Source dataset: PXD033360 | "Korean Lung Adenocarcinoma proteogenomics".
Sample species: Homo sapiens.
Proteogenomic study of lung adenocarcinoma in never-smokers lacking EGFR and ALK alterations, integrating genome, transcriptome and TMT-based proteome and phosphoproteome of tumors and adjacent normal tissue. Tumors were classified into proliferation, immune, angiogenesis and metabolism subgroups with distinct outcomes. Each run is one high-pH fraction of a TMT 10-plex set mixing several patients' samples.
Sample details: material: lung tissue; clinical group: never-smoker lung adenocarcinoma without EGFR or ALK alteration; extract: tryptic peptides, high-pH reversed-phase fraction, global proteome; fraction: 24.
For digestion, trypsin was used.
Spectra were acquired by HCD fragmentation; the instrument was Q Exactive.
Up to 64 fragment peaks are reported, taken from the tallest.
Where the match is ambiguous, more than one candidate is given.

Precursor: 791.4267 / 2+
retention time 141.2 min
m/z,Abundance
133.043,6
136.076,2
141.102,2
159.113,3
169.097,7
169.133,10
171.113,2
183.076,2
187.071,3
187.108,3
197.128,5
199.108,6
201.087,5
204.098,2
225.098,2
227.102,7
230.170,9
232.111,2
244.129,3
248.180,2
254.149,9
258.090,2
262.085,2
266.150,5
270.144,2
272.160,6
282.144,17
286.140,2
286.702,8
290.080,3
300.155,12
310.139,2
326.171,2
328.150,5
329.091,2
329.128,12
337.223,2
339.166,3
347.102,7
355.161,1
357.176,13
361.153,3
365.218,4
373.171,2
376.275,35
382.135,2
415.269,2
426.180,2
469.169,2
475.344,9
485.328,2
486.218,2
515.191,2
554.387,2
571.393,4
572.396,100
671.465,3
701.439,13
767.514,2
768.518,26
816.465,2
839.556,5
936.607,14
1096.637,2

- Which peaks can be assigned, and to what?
  y1 +K[+229.1629] = 376.275 | y2 +V = 475.344 | y3 +P = 572.396 | y4 +V = 671.465 | y5 +P = 768.518 | y6 +A = 839.556 | y7 +P = 936.607 | y8 +C[+57.0215] = 1096.637 | b2 +[+42.0106]-AS = 201.087 | b3 +V = 300.155 | b4 +G = 357.176 | b5 +E = 486.218 | y3-H2O = 554.387 | b2-H2O = 183.076 | b3-H2O = 282.144 | b4-H2O = 339.166 | a3 = 272.160 | PA-CO internal = 141.102 | SV-CO internal = 159.113 | PA internal = 169.097 | PV-CO internal = 169.133 | GE internal = 187.071 | SV internal = 187.108 | PV internal = 197.128 | SVG internal = 244.129 | C[+57.0215]P internal = 258.090 | EC[+57.0215]-CO internal = 262.085 | PAP internal = 266.150 | VGE internal = 286.140 | EC[+57.0215] internal = 290.080 | GEC[+57.0215]-H2O internal = 329.091 | C[+57.0215]PA internal = 329.128 | GEC[+57.0215] internal = 347.102 | PAPV internal = 365.218 | SVGE internal = 373.171 | C[+57.0215]PAP internal = 426.180 | imm(C(cam)) = 133.043 | whole tag = 230.170

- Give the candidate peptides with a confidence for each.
  [+42.0106]-ASVGEC[+57.0215]PAPVPVK[+229.1629]
Est. probability: 99%
Close rivals: n/a

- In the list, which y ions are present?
  y1, y2, y3, y4, y5, y6, y7 and y8.

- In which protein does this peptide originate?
  ATP synthase F(0) complex subunit f, mitochondrial (ATP5MF, P56134), residues 2 to 14.

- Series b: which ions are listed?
  b2, b3, b4 and b5.